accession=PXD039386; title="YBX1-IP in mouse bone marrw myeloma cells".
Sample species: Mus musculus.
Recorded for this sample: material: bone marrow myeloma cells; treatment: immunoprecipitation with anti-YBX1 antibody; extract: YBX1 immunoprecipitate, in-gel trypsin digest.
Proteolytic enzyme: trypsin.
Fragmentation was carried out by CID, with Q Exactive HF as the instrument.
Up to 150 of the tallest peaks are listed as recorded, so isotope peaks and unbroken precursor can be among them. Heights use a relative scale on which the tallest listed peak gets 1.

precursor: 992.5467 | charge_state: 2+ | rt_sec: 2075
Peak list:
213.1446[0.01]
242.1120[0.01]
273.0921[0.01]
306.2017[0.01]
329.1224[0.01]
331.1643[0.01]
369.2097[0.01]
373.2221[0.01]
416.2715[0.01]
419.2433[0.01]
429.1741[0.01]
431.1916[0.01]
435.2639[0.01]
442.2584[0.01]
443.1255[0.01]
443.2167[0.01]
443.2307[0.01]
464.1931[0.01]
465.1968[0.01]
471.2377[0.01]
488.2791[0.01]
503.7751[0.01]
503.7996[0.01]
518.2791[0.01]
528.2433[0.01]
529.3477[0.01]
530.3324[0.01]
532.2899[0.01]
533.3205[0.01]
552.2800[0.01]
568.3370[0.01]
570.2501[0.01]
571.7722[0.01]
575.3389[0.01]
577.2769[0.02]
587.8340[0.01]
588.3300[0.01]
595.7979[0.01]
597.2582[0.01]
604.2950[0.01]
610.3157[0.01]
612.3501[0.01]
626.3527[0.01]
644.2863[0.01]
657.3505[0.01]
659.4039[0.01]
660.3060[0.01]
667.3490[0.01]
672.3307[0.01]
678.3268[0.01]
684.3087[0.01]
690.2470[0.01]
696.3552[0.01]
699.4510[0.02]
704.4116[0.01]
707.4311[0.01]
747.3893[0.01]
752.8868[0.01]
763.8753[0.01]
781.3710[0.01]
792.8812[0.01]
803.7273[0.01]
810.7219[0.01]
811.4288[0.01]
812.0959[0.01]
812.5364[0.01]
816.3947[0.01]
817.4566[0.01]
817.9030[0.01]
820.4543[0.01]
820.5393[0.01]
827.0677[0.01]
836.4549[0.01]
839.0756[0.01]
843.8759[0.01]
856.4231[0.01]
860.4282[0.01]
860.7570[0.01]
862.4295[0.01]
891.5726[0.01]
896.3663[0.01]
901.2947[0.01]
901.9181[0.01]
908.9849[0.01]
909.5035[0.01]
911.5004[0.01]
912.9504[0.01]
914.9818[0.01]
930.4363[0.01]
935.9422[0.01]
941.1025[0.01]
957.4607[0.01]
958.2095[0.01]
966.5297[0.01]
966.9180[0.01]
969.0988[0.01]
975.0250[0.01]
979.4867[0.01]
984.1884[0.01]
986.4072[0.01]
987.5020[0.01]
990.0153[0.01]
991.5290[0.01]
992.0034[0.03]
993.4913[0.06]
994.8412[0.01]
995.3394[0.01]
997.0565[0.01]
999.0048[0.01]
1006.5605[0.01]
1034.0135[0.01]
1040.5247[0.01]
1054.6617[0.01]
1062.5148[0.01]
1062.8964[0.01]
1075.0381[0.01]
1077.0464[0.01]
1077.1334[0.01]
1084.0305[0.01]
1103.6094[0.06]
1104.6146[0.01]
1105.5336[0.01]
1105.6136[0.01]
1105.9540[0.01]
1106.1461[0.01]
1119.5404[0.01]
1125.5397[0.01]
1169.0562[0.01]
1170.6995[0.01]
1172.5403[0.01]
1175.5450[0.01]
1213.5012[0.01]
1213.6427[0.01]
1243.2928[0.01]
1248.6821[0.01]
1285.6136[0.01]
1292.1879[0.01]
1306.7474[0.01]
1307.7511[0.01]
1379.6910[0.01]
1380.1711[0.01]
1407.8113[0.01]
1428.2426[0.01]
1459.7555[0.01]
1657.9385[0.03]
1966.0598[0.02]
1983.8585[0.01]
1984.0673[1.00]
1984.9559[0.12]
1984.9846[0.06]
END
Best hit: YYHLTHDELIGLLLQR
Probability correct: 0.90
Molecular formula: C92H142N24O25
Error: +10.6 ppm
Explained intensity: 56%
Bond coverage: 8 of 15
Protein: Rab11 family-interacting protein 5 (Rab11fip5, Q8R361)
Precursor neutral mass: 1983.079 Da
Order not fixed by the main ion series: H6-D7, E8-L9, G11-L12, L13-R16
Ions assigned:
1984.0673  precursor
1657.9385  y14
577.2769  b4
699.4510  y6
678.3268  b5
464.1931  b3
1054.6617  y9
529.3477  y4
465.1968  b3 13C
1172.5403  b9
812.5364  y7
1307.7511  y11 13C
1306.7474  y11
1285.6136  b10